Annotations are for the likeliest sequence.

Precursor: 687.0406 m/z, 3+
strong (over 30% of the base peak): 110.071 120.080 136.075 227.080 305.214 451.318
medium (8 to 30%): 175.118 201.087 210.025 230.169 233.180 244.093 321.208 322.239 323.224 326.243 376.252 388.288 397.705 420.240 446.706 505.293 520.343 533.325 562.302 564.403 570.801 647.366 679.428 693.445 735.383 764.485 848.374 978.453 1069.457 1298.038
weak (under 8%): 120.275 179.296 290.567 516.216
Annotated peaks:
m/z 451.318: y1
m/z 564.403: y2
m/z 693.445: y3
m/z 764.485: y4
m/z 420.240: b1
m/z 533.325: b2
m/z 647.366: b3
m/z 1069.457: b6
m/z 305.214: tag ion
Candidate peptides: {"[TMTpro]-DLNM[Oxidation]DC[Carbamidomethyl]IIAEIK[TMTpro]": 0.99}
Elemental formula: C76[13C]14H153N17[15N]4O28S2; Calculated monoisotopic mass: 2058.0986 Da; Precursor error: +0.6 ppm; Bond coverage: 8 of 11; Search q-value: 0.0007; Residues whose order the peaks leave open: M4-C6

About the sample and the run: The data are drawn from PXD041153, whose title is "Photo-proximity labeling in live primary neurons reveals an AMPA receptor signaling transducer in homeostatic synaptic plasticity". The sample was prepared from Rattus norvegicus. Sample conditions: material: primary neurons. Enzyme used for proteolysis: trypsin. Instrument | Orbitrap Exploris 480. Where isotope peaks gave a fragment's charge, it was converted to its singly charged m/z.